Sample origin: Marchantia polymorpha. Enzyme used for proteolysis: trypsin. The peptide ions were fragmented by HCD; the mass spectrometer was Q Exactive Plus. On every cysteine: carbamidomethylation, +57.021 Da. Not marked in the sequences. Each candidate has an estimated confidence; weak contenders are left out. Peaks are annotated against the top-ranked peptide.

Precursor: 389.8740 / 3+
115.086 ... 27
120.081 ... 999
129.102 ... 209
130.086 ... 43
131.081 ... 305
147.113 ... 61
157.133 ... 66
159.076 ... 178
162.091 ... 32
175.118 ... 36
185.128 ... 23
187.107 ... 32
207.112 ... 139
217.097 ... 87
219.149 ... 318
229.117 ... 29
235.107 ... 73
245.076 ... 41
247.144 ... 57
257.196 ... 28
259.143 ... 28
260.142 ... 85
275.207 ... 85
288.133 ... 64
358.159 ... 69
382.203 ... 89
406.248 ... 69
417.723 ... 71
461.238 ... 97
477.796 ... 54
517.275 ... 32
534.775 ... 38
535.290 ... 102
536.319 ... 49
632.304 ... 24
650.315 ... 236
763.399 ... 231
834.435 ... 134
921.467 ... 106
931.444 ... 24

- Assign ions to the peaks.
  120.08 Imm-F | 219.15 a2 | 131.08 internal SA-CO | 650.32 y5 | 763.40 y6 | 129.10 y1-H2O | 159.08 internal SA | 207.11 internal FS-CO | 834.44 y7 | 921.47 y8 | 535.29 y4 | 461.24 y8(2+) | 382.20 y6(2+) | 217.10 internal FS-H2O | 260.14 internal MK | 275.21 y2 | 235.11 internal FS | 417.72 y7(2+) | 358.16 internal LDE | 406.25 y3 | 157.13 internal AL-CO | 147.11 y1 | 247.14 b2 | 130.09 y1-NH3 | 245.08 internal DE | 534.78 y9(2+) | 517.28 y4-H2O | 229.12 internal LD | 259.14 y4-H2O(2+) | 257.20 y2-H2O | 632.30 y5-H2O | 185.13 internal AL

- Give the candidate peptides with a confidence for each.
  VFSALDEMKK, probability 99%

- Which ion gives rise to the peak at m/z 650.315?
  The peak at m/z 650.315 is y5: the last 5 residues (DEMKK), charge 1+.

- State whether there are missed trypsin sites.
  1 (after K9).

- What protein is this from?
  Small ribosomal subunit protein bS20c (AXG93_1881s1280, A0A176W485), residues 110 to 119.